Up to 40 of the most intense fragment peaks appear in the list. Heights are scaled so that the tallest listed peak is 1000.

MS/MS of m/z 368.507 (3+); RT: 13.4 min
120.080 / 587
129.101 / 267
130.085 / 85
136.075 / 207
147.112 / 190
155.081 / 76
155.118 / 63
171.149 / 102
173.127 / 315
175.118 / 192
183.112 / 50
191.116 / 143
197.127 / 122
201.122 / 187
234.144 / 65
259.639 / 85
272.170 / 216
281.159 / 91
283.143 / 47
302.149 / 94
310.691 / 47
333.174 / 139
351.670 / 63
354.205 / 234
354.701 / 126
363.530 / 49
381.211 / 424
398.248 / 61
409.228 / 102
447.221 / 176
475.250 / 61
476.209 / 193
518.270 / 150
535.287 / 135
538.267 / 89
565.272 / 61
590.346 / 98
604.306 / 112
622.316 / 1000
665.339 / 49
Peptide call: QIC(+57.02)HNFER
Confidence: very likely
Lower-ranked matches: none close
Modifications: carbamidomethylation on C3
Formula: C46H70N16O14S
Backbone bonds with an ion: 3 of 7
Protein match: Pharynx and intestine in excess protein 1 (pie-1, Q94131)
Observed mass: 1102.499 Da
Order not fixed by the main ion series: Q1-C3, N5-E7
Peak identities: 175.118 -> y1 | 565.272 -> y4 | 283.143 -> y4 2+ | 351.670 -> y5 2+ | 120.080 -> imm(F)

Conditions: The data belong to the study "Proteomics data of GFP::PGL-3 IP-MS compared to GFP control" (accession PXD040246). Sample origin: Caenorhabditis elegans. Sample details: material: embryos; treatment: heat stress (26 °C); extract: GFP-Trap immunoprecipitation. Protein cleavage by trypsin. These are HCD spectra acquired on Orbitrap Exploris 480.